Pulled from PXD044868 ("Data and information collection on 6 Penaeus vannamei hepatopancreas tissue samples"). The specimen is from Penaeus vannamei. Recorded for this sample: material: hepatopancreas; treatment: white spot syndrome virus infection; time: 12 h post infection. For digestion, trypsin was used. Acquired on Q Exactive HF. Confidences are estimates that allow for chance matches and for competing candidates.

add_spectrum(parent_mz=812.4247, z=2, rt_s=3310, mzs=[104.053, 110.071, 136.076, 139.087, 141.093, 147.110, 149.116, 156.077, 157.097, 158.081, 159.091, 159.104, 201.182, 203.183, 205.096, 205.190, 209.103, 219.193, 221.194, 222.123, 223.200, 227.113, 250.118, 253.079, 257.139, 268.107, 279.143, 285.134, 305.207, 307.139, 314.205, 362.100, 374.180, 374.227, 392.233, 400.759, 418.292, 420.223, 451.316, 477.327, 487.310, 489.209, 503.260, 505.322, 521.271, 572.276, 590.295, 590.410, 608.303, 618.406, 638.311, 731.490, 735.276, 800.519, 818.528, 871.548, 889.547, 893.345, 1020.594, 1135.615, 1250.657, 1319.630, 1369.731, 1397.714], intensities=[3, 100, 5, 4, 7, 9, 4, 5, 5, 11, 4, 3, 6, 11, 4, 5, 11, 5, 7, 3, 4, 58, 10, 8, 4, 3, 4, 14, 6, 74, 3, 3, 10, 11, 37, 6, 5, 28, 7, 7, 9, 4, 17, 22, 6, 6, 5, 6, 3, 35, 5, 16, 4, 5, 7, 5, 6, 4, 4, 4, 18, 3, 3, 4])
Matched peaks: 104.053 -> imm. M | 110.071 -> imm. H | 209.103 -> y2-H2O | 227.113 -> y2 | 257.139 -> int FH-CO | 285.134 -> int FH | 314.205 -> int IIS | 362.100 -> int MDD | 374.180 -> y3 | 477.327 -> a2 | 487.310 -> b2-H2O | 489.209 -> y4 | 505.322 -> b2 | 590.410 -> a3 | 618.406 -> b3 | 731.490 -> b4 | 735.276 -> y6 | 800.519 -> b5-H2O | 818.528 -> b5 | 871.548 -> b6-H2O | 889.547 -> b6 | 893.345 -> y8 | 1020.594 -> b7 | 1135.615 -> b8 | 1250.657 -> b9 | 1369.731 -> a10 | 1397.714 -> b10
Putative IDs:
  (itraq8)-SLIISAMDDFHA (99%)
PTMs: an iTRAQ 8-plex tag on the N-terminus
Molecular formula: C65[13C]7H114N17[15N]O22S
Explained intensity: 52%
Cleavages seen: 9 of 11
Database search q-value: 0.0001
Precursor neutral mass: 1622.835 Da
Cleavage: one end was not made by the enzyme